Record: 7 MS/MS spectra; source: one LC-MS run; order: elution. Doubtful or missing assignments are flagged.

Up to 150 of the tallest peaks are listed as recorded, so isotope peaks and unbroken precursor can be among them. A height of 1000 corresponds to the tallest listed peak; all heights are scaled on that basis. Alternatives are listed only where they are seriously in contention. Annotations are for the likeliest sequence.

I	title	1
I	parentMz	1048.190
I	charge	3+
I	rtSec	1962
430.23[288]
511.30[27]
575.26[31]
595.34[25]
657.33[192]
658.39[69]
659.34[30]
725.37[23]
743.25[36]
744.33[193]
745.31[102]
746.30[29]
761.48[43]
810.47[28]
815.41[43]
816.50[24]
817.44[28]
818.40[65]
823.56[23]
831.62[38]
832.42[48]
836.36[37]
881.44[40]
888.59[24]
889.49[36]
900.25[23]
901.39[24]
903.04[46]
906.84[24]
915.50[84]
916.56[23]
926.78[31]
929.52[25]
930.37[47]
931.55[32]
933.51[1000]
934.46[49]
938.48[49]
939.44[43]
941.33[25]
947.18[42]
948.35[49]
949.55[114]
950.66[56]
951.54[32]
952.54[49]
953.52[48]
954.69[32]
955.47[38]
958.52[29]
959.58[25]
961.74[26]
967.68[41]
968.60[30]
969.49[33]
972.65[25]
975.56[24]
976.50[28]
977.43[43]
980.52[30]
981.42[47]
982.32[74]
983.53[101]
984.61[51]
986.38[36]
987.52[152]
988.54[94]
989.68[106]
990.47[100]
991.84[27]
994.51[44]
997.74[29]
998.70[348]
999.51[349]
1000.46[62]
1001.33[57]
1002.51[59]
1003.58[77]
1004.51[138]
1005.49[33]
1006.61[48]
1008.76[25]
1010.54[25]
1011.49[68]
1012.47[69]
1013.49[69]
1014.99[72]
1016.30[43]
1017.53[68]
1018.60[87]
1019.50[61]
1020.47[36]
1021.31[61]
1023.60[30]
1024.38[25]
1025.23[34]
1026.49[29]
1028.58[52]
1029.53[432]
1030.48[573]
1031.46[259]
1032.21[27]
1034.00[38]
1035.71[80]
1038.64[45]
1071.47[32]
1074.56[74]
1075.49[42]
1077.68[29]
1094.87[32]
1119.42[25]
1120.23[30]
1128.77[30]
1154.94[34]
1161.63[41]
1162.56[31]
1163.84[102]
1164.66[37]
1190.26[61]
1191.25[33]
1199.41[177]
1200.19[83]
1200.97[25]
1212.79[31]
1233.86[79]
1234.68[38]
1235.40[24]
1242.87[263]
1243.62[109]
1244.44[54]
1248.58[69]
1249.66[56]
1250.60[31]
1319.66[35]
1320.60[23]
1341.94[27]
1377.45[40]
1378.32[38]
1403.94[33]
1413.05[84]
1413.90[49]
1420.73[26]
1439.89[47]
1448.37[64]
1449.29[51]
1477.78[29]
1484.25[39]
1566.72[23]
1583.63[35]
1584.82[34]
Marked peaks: 657.33: y7, 744.33: y8 +S, 815.41: y9 +A, 930.37: y10 +D, 987.52: y11 +G, 1074.56: y12 +S, 1248.58: y14 +SS, 1319.66: y15 +A, 1420.73: y16 +T, 810.47: b10, 881.44: b11 +A, 952.54: b12 +A, 1163.84: b29++, 1199.41: b30++ +A, 1242.87: b31++ +S, 1413.05: b35++, 658.39: y7 M+1, 745.31: y8 M+1, 816.50: y9 M+1, 931.55: y10 M+1, 988.54: y11 M+1, 1075.49: y12 M+1, 1249.66: y14 M+1, 1320.60: y15 M+1
Proposed sequence: AASKPAAAAAAAPAAAAAATSGTASSSGDASPTAAAAR isolated at M+2 - 90%
Mods: none
Measured neutral mass: 3141.548 Da (M+2 peak)

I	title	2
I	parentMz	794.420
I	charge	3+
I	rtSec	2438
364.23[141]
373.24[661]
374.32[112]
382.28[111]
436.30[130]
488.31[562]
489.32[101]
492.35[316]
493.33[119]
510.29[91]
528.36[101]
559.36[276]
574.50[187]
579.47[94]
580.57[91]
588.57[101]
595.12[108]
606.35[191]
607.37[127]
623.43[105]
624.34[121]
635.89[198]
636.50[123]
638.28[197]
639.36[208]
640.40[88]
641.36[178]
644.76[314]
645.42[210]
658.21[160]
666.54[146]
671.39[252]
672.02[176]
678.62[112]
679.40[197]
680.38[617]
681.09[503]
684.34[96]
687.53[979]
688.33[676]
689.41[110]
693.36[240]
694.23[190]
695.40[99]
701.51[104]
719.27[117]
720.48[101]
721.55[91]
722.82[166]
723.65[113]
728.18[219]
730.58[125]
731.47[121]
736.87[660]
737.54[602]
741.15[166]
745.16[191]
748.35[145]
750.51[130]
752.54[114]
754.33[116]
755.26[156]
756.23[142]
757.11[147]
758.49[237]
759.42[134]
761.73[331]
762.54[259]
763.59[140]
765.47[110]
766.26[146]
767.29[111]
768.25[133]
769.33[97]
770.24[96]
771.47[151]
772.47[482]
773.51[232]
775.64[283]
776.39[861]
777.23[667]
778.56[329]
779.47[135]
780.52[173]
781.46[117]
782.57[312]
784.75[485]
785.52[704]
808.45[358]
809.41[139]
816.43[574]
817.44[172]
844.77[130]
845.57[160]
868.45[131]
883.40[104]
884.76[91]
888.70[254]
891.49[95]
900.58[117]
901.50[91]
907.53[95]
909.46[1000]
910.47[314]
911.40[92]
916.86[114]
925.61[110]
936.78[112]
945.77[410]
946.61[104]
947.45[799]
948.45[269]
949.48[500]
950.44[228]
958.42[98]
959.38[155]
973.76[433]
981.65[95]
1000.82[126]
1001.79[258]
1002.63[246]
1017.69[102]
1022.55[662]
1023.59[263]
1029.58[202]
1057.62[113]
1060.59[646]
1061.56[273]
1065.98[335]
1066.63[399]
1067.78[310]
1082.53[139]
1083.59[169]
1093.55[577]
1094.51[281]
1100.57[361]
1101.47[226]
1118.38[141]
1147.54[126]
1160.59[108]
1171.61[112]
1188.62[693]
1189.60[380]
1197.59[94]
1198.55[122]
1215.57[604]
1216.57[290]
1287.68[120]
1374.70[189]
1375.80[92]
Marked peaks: 436.30: y4, 606.35: y6 +GI, 693.36: y7 +S, 808.45: y8 +D, 909.46: y9 +T, 1022.55: y10 +I, 1093.55: y11 +A, 945.77: y19++, 1065.98: y21++ +LQ, 364.23: b3 +IHL, 492.35: b4 +Q, 1017.69: b9, 588.57: b11++ +GT, 644.76: b12++ +L, 680.38: b13++ +A, 736.87: b14++ +I, 973.76: b19++, 1118.38: b22++ +GMT, 493.33: b4 M+1, 809.41: y8 M+1, 910.47: y9 M+1, 1023.59: y10 M+1, 1094.51: y11 M+1
Proposed sequence: IHLQPNKADGTLAITDSGIGMTK - 99%
Mods: none
Measured neutral mass: 2380.238 Da

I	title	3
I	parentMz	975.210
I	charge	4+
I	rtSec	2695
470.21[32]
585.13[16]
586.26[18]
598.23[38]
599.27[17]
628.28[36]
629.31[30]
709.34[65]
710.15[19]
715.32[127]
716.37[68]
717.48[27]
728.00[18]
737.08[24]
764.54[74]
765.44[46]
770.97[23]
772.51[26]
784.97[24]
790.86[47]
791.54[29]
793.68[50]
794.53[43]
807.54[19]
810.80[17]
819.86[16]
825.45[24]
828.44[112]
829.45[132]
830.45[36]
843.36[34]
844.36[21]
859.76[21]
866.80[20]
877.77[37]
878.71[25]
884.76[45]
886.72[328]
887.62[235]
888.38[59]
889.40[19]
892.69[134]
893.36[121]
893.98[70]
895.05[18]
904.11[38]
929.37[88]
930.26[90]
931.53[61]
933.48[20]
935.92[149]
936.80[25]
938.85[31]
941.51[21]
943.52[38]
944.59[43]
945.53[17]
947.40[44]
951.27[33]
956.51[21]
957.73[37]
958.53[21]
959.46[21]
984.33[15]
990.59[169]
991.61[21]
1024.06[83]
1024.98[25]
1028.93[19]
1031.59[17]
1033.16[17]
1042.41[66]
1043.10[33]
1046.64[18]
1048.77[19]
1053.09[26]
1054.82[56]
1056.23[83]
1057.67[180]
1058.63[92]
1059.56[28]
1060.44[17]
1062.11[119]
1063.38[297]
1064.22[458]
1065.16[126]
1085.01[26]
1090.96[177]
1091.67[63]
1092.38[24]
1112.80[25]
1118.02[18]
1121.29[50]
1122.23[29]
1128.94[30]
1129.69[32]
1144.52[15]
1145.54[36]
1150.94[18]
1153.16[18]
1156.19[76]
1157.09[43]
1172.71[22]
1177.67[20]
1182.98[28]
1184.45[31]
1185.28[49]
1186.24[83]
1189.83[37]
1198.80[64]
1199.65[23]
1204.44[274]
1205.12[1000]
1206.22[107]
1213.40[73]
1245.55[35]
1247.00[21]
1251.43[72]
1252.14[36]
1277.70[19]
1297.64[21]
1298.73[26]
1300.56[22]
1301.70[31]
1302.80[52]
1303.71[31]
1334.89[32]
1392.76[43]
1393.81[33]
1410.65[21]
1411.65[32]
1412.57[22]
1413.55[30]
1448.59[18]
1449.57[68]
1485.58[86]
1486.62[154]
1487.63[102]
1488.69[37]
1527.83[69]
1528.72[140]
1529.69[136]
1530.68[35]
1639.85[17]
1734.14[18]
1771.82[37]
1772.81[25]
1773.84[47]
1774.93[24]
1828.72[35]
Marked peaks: 715.32: y7, 828.44: y8 +I, 943.52: y9 +D, 1301.70: y12 +GWD, 1527.83: y14 +PE, 892.69: y16++ +KK, 1063.38: y19++ +PED, 1156.19: y21++ +AD, 628.28: b6, 929.37: b8 +WD, 1771.82: b15, 886.72: b15++, 990.59: b17-H2O++, 716.37: y7 M+1, 1772.81: b15 M+1
Proposed sequence: ASKPEDWDEREEIADPEDKKPEGWDDIPATIADK isolated at M+2 - 90%
Mods: none
Measured neutral mass: 3896.811 Da (M+2 peak)

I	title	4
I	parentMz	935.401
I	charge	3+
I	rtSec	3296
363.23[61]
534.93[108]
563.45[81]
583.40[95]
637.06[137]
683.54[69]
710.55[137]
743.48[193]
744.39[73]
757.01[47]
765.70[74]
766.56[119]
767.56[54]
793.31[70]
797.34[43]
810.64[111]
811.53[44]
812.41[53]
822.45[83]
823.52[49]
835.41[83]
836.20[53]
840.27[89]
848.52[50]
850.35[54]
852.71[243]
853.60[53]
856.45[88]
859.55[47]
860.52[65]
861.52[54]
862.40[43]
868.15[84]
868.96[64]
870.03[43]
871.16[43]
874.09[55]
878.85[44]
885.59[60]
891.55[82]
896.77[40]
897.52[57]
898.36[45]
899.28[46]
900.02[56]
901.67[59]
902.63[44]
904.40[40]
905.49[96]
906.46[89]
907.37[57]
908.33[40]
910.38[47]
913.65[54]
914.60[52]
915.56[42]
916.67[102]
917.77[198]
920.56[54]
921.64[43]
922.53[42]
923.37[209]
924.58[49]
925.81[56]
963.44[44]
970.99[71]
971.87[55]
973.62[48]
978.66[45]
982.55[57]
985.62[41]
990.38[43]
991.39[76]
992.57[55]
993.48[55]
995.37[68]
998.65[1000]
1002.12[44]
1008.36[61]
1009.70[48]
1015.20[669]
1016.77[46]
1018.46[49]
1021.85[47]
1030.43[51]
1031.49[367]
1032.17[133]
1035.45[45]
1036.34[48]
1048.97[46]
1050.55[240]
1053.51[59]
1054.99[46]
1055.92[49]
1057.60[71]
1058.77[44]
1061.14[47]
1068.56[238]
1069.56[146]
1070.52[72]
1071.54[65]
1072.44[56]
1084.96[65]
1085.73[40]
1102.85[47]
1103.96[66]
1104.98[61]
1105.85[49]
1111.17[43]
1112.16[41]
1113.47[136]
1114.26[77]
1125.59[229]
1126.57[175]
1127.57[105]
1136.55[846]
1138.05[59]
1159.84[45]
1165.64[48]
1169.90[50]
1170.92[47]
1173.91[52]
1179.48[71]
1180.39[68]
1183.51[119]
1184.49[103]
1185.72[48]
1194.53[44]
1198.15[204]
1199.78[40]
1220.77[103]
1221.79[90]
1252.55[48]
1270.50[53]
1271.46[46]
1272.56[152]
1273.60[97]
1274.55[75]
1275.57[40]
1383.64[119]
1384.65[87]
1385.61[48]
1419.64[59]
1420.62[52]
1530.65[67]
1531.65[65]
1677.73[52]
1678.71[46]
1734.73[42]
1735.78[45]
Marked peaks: 363.23: y3 +STR, 583.40: y5 +GY, 743.48: y6 +C[+57.0215], 856.45: y7 +I, 1068.56: y9 +PD, 534.93: y9++, 1125.59: y10 +G, 563.45: y10++, 1272.56: y11 +F, 637.06: y11++, 1419.64: y12 +M[+15.9949], 710.55: y12++, 810.64: y14++ +SI, 822.45: b8, 923.37: b9 +T, 1183.51: b11 +PY, 1270.50: b12 +S, 1383.64: b13 +I, 1530.65: b14 +M[+15.9949], 1677.73: b15 +F, 1734.73: b16 +G, 868.15: b16++, 916.67: b17++ +P, 1220.77: b22++, 1050.55: y9-H2O, 744.39: y6 M+1, 823.52: b8 M+1, 1069.56: y9 M+1, 1126.57: y10 M+1, 1184.49: b11 M+1, 1271.46: b12 M+1, 1273.60: y11 M+1, 1384.65: b13 M+1, 1420.62: y12 M+1, 1531.65: b14 M+1, 1678.71: b15 M+1, 1735.78: b16 M+1
Proposed sequence: QMGEFGGDTPYSIM[+15.9949]FGPDIC[+57.0215]GYSTR isolated at M+2 - 99%
Mods: oxidation on M14 and carbamidomethylation on C20
Measured neutral mass: 2803.181 Da (M+2 peak)

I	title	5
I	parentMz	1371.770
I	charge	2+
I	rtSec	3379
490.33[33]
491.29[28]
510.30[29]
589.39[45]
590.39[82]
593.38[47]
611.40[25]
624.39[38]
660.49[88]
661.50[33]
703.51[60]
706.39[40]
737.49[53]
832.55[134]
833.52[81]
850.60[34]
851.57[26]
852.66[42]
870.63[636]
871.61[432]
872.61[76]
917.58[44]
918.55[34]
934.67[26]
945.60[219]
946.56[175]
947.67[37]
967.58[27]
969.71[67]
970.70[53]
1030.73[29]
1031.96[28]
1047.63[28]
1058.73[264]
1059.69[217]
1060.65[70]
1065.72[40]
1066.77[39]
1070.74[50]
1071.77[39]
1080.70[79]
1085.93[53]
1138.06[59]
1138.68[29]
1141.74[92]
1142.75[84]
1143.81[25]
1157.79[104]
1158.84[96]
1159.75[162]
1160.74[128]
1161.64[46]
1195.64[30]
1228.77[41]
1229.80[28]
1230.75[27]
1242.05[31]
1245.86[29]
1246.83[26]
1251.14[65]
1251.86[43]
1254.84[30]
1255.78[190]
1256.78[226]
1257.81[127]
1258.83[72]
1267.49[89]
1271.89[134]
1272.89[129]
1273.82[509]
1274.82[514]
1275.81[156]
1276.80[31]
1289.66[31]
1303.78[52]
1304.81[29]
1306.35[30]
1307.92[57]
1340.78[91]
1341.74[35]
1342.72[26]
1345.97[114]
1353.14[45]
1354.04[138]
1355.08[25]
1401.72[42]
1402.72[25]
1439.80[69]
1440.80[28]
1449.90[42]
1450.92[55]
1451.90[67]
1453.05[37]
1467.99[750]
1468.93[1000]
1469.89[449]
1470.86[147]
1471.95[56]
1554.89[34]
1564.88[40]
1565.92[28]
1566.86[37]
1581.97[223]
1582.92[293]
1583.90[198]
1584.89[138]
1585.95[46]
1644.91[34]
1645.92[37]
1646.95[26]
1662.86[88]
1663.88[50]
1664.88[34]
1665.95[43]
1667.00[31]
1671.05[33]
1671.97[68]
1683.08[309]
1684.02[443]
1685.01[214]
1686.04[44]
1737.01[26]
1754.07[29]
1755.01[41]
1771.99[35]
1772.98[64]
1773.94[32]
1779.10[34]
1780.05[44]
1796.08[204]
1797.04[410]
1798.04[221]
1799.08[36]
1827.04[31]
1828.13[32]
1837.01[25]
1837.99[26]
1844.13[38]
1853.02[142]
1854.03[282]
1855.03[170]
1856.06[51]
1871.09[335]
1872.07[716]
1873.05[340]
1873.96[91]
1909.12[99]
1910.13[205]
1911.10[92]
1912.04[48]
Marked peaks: 490.33: y4, 589.39: y5 +V, 660.49: y6 +A, 870.63: y8 +PI, 969.71: y9 +V, 1070.74: y10 +T, 1157.79: y11 +S, 1271.89: y12 +N, 1467.99: y14 +PV, 1582.92: y15 +N[+0.9840], 1684.02: y16 +T, 1797.04: y17 +I, 1910.13: y18 +I, 1267.49: y24++, 590.39: b6, 703.51: b7 +L, 832.55: b8 +E, 945.60: b9 +I, 1058.73: b10 +I, 1159.75: b11 +T, 1274.82: b12 +N[+0.9840], 1671.97: b16, 1772.98: b17 +T, 1872.07: b18 +V, 852.66: y8-H2O, 1254.84: y12-NH3, 1449.90: y14-H2O, 1450.92: y14-NH3, 1564.88: y15-H2O, 1665.95: y16-H2O, 1779.10: y17-H2O, 1780.05: y17-NH3, 1141.74: b11-H2O, 1256.78: b12-H2O, 1566.86: b15-H2O, 1755.01: b17-H2O, 1854.03: b18-H2O, 917.58: a9, 1030.73: a10, 661.50: y6 M+1, 833.52: b8 M+1, 871.61: y8 M+1, 970.70: y9 M+1, 1059.69: b10 M+1, 1071.77: y10 M+1, 1160.74: b11 M+1, 1272.89: y12 M+1, 1275.81: b12 M+1, 1583.90: y15 M+1, 1685.01: y16 M+1, 1773.94: b17 M+1, 1798.04: y17 M+1, 1873.05: b18 M+1, 1911.10: y18 M+1
Proposed sequence: HAPNAVLEIITN[+0.9840]PVNSTVPIAVETLK isolated at M+1 - 60%; or HAPNAVLEIITNPVN[+0.9840]STVPIAVETLK isolated at M+1 - 25%; or HAPNAVLEIITNPVNSTVPIAVETLK isolated at M+2 - 5%
Measured neutral mass: 2741.525 Da (M+1 peak)

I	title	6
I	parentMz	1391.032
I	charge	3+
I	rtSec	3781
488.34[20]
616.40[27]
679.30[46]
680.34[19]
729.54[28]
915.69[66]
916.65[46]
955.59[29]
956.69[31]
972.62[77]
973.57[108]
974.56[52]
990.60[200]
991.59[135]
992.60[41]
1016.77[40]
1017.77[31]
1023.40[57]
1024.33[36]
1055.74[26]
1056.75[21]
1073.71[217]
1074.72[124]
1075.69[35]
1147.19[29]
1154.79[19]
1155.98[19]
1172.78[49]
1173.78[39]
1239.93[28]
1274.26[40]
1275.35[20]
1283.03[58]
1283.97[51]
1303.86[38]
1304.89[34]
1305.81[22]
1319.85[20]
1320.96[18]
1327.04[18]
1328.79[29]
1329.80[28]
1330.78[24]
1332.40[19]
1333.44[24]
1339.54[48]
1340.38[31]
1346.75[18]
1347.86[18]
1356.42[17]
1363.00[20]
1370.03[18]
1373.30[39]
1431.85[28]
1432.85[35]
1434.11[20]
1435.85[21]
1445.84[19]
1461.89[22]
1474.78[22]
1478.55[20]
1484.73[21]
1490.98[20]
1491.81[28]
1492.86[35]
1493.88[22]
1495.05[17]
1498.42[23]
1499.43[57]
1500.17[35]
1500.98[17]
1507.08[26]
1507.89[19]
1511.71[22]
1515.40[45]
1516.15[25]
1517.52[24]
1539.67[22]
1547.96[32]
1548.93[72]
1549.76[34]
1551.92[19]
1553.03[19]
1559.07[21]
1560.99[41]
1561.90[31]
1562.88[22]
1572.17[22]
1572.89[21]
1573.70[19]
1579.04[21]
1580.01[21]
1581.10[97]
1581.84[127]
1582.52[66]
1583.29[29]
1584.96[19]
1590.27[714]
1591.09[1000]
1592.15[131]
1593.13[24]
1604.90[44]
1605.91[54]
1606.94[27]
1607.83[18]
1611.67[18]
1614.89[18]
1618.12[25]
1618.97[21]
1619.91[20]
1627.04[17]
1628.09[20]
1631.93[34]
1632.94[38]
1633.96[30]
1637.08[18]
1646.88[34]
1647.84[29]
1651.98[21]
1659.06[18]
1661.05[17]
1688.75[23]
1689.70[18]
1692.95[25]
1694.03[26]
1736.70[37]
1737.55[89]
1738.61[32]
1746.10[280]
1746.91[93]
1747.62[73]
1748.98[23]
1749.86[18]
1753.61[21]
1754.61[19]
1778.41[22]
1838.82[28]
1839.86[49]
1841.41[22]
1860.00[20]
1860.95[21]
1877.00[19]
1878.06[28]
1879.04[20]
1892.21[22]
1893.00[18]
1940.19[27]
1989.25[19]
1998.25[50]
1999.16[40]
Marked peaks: 488.34: y4, 616.40: y5 +Q, 729.54: y6 +L, 915.69: y8 +GE, 1016.77: y9 +T, 1073.71: y10 +G, 1172.78: y11 +V, 1303.86: y12 +M, 1432.85: y13 +Q[+0.9840], 1632.94: y15 +AE, 1590.27: y30++, 679.30: b5, 990.60: b8 +PTI, 1328.79: b11 +PQL, 1491.81: b12 +Y, 1604.90: b13 +I, 1748.98: b15 +SG, 1878.06: b16 +E, 1055.74: y10-H2O, 972.62: b8-H2O, 973.57: b8-NH3, 1746.10: y16 or y33++, 680.34: b5 M+1, 916.65: y8 M+1, 974.56: b8-NH3 M+1, 991.59: b8 M+1, 1017.77: y9 M+1, 1074.72: y10 M+1, 1173.78: y11 M+1, 1329.80: b11 M+1, 1605.91: b13 M+1, 1633.96: y15 M+1, 1749.86: b15 M+1, 1879.04: b16 M+1
Proposed sequence: NYSQWPTIPQLYISGEFVGGADIAEQ[+0.9840]MVGTGELQTLVR isolated at M+2 - 80%; or NYSQWPTIPQ[+0.9840]LYISGEFVGGADIAEQMVGTGELQTLVR isolated at M+2 - 5%
Measured neutral mass: 4170.074 Da (M+2 peak)

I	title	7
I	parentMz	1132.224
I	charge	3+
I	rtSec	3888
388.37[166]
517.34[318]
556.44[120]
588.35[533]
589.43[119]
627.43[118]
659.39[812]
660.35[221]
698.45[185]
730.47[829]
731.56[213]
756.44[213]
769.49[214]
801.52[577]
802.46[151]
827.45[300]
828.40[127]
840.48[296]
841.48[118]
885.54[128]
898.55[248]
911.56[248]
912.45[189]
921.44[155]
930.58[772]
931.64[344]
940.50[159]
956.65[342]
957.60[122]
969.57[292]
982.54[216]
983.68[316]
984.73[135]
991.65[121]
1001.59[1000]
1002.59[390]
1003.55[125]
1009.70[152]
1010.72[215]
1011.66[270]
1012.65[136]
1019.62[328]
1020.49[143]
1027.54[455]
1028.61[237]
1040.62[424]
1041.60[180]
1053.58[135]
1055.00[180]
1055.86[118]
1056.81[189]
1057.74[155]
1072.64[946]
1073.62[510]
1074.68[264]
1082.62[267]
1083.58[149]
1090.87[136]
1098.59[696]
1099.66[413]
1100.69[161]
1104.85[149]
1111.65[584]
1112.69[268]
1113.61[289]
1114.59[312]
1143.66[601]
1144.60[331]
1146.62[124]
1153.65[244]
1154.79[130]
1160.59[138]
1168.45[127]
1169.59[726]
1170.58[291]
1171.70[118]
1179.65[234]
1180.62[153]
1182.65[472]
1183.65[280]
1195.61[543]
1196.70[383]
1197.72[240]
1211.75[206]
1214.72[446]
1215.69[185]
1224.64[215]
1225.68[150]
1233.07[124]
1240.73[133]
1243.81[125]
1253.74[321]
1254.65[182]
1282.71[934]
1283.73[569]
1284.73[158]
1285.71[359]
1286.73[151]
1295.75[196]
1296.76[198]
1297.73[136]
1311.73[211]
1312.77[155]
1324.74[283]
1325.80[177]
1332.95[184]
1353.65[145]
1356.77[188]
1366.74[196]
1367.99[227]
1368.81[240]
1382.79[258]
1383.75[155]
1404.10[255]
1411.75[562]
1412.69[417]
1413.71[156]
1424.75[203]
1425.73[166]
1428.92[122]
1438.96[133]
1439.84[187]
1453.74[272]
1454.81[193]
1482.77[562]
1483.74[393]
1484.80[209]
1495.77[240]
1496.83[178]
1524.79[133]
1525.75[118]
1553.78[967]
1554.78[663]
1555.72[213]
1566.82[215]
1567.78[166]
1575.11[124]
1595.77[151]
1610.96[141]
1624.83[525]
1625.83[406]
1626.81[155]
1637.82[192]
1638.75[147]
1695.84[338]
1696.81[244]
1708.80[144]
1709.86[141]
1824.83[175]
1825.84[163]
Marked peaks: 388.37: y4, 517.34: y5 +E, 588.35: y6 +A, 659.39: y7 +A, 730.47: y8 +A, 801.52: y9 +A, 930.58: y10 +E, 1001.59: y11 +A, 1072.64: y12 +A, 1143.66: y13 +A, 1214.72: y14 +A, 1285.71: y15 +A, 1356.77: y16 +A, 885.54: y21++, 956.65: y23++ +AA, 1056.81: y25++ +EA, 756.44: b9, 827.45: b10 +A, 1027.54: b12 +EA, 1098.59: b13 +A, 1169.59: b14 +A, 1282.71: b15 +L, 1411.75: b16 +E, 1482.77: b17 +A, 1553.78: b18 +A, 1624.83: b19 +A, 1695.84: b20 +A, 1019.62: b24++, 1055.00: b25++ +A, 1090.87: b26++ +A, 1332.95: b32++, 1575.11: b38++, 589.43: y6 M+1, 660.35: y7 M+1, 731.56: y8 M+1, 802.46: y9 M+1, 828.40: b10 M+1, 931.64: y10 M+1, 1002.59: y11 M+1, 1028.61: b12 M+1, 1073.62: y12 M+1, 1099.66: b13 M+1, 1144.60: y13 M+1, 1170.58: b14 M+1, 1215.69: y14 M+1, 1283.73: b15 M+1, 1286.73: y15 M+1, 1412.69: b16 M+1, 1483.74: b17 M+1, 1554.78: b18 M+1, 1625.83: b19 M+1, 1696.81: b20 M+1
Proposed sequence: EAAAAEAAAAEAAALEAAAAEAAAAAAAAAEAAAAEAAAR isolated at M+1 - 99%
Mods: none
Measured neutral mass: 3393.650 Da (M+1 peak)

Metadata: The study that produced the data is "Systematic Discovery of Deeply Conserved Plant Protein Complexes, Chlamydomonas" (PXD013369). organism=Chlamydomonas reinhardtii. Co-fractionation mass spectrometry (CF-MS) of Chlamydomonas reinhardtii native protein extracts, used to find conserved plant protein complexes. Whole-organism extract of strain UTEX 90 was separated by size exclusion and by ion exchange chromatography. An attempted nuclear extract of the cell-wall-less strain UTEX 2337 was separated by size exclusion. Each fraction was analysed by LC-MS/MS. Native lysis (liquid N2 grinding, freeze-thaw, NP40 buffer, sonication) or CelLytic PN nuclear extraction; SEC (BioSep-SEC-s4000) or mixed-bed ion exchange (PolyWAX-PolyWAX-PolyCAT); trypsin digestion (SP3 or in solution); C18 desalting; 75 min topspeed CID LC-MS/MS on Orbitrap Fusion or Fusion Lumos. The sample: run type: fraction series; material: whole cells; fraction: 50. Digest: trypsin. For these spectra the fragmentation method was CID. Fragment m/z values are accurate only to about 0.5.